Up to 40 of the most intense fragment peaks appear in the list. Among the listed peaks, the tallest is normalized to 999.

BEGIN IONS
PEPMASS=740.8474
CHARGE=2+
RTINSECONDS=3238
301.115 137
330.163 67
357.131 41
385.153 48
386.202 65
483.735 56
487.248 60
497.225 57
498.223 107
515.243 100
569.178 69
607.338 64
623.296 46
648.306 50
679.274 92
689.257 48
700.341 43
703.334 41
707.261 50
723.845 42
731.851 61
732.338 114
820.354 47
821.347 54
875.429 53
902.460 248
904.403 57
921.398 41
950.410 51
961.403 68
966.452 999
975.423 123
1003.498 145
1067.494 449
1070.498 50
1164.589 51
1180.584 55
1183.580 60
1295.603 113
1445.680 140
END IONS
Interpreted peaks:
607.338: y5
966.452: y8 +PM[Oxidation]D
483.735: y8++
1067.494: y9 +T
1180.584: y10 +L
1295.603: y11 +D
648.306: y11++
301.115: b3 +GQD
515.243: b5 +LT
902.460: y8-CH4SO
1003.498: y9-CH4SO
703.334: y12-H2O++
497.225: b5-H2O
498.223: b5-NH3
487.248: a5
731.851: precursor-H2O++
732.338: precursor-NH3++
330.163: int(DLT)
707.261: int(PM[Oxidation]DAEF)
Possible peptides: {"GQDLTPM[Oxidation]DAEFLK": "very likely, 85%", "none of these": "long shot, 15%"}
PTMs: oxidation on M7
Elemental formula: C64H101N15O23S
Monoisotopic mass: 1479.6915 Da
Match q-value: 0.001
Precursor neutral mass: 1479.680 Da
Cleavage: one end was not made by the enzyme

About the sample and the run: enzyme=trypsin. Run on timsTOF Pro.